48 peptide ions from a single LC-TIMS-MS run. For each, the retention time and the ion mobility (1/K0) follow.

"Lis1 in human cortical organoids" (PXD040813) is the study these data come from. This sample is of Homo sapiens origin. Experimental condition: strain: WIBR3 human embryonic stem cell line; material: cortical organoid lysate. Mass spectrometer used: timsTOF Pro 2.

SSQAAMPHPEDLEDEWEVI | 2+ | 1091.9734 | 71.9 min | 1.152
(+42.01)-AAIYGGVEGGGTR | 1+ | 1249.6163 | 44.7 min | 1.516
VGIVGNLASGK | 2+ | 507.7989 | 32.6 min | 0.816
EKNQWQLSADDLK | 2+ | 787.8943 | 39.1 min | 1.003
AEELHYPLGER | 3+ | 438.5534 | 29.0 min | 0.707
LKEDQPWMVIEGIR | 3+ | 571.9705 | 62.2 min | 0.786
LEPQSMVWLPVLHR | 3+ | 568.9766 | 68.9 min | 0.807
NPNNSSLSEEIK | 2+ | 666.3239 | 20.8 min | 0.915
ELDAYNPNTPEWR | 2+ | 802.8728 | 45.0 min | 0.987
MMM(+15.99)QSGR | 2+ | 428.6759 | 1.6 min | 0.731
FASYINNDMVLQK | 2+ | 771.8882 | 50.8 min | 1.000
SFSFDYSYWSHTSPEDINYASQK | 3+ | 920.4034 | 64.9 min | 0.965
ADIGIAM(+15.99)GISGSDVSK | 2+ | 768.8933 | 41.6 min | 0.985
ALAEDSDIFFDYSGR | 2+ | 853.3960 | 63.8 min | 1.040
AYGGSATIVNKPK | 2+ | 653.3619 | 12.5 min | 0.970
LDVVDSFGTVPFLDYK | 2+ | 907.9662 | 86.7 min | 1.067
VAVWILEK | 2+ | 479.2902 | 54.0 min | 0.765
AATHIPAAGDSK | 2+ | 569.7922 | 7.4 min | 0.855
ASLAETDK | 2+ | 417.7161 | 5.3 min | 0.735
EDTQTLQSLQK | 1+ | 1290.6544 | 23.3 min | 1.530
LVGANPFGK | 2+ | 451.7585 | 31.8 min | 0.755
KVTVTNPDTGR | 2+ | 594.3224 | 8.0 min | 0.858
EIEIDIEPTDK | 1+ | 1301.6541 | 47.3 min | 1.534
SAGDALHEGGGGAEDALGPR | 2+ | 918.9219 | 28.9 min | 1.053
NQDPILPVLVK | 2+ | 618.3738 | 58.3 min | 0.906
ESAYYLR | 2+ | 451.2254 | 20.5 min | 0.780
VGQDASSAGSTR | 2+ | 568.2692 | 3.9 min | 0.842
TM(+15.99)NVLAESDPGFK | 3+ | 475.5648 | 47.1 min | 0.699
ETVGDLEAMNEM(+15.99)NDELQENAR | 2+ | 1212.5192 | 49.3 min | 1.183
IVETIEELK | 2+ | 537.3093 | 39.9 min | 0.837
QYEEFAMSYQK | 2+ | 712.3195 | 38.5 min | 0.948
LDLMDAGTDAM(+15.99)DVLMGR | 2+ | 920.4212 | 75.2 min | 1.102
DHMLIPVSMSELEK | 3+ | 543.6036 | 61.3 min | 0.756
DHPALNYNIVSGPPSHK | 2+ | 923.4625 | 35.2 min | 1.070
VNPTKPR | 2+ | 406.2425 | 0.5 min | 0.733
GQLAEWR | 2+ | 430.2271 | 22.5 min | 0.745
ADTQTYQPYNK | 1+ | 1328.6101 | 13.8 min | 1.536
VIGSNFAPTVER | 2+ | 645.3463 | 39.3 min | 0.902
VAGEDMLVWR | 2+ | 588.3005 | 53.5 min | 0.876
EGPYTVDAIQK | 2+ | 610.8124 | 30.4 min | 0.871
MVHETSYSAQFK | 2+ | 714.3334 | 20.1 min | 0.954
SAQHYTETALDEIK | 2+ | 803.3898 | 35.3 min | 1.013
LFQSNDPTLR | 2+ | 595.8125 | 32.5 min | 0.871
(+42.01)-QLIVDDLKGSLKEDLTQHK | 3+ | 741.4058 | 82.9 min | 0.957
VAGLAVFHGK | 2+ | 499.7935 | 27.0 min | 0.849
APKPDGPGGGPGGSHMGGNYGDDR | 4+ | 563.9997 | 14.4 min | 0.842
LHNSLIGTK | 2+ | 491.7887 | 12.0 min | 0.814
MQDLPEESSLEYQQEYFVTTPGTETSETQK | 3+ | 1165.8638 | 63.1 min | 1.083